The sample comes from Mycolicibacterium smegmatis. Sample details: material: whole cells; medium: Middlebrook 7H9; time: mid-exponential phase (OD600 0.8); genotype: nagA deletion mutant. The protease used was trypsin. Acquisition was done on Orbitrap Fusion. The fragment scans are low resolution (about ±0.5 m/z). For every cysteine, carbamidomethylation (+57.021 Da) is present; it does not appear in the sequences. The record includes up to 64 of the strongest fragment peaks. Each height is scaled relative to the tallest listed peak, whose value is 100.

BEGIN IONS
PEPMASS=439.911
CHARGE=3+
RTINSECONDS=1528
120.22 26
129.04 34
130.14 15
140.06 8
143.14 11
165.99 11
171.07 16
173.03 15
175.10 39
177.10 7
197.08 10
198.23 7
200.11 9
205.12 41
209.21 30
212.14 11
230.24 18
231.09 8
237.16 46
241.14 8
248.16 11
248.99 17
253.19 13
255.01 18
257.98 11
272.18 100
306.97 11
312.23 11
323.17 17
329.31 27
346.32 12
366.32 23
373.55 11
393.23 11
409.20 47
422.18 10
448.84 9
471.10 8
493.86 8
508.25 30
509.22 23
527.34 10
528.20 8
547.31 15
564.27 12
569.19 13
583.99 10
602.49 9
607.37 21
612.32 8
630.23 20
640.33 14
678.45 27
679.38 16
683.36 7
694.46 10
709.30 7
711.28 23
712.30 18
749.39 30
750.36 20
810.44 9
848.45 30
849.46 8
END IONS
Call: FGQHVAAVVHPR (very strong, 99%)
Modifications: none
Formula: C60H92N20O14
Theoretical neutral mass: 1316.7102 Da
Matched intensity: 39%
Protein match: Medium/long-chain-fatty-acid--CoA/3-oxocholest-4-en-26-oate--CoA ligase (fadD19, A0R4Q2)
Residues: 472-483
Precursor neutral mass: 1316.711 Da
Order taken from the database: F1-G2, Q3-H4
Assignments:
175.10	y(1)
177.10	a(2)
205.12	b(2)
272.18	y(2)
409.20	y(3)
508.25	y(4)
569.19	b(5)
607.37	y(5)
640.33	b(6)
678.45	y(6)
683.36	a(7)
711.28	b(7)
749.39	y(7)
810.44	b(8)
848.45	y(8)
849.46	y(8) isotope